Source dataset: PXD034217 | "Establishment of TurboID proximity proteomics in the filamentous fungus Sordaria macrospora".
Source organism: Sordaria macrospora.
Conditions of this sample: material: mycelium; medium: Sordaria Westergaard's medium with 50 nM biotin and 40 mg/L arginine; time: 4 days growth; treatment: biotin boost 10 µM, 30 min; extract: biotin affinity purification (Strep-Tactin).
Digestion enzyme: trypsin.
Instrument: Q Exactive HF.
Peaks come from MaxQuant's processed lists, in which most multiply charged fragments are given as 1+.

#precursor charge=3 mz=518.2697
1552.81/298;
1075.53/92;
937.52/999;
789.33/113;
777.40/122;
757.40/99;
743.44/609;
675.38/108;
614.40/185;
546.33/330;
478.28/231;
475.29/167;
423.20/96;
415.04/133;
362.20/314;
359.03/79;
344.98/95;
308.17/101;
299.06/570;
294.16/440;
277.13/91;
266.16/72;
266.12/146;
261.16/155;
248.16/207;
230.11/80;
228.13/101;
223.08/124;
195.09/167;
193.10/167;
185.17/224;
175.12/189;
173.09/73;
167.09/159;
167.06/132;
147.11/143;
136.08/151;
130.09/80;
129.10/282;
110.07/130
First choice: VLGHAPSDTEAITNK (99%)
Theoretical neutral mass: 1551.7893 Da; Mass error: -1.3 ppm; Bond coverage: 7 of 14; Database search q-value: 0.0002; Source protein: asparagine--tRNA ligase (SMACR_02218, A0A8S8ZUV0); Order not shown by the fragments: V1-A5, P6-D8, T9-E10
What each peak is: 110.07 imm(H), 129.10 y1-H2O+, 130.09 y1-NH3+, 147.11 y1+, 173.09 y3-NH3++, 185.17 a2+, 261.16 y2+, 266.12 int. GHA, 308.17 int. LGH, 362.20 y3+, 475.29 y4+, 478.28 b5+, 546.33 y5+, 777.40 b8+, 1075.53 y10+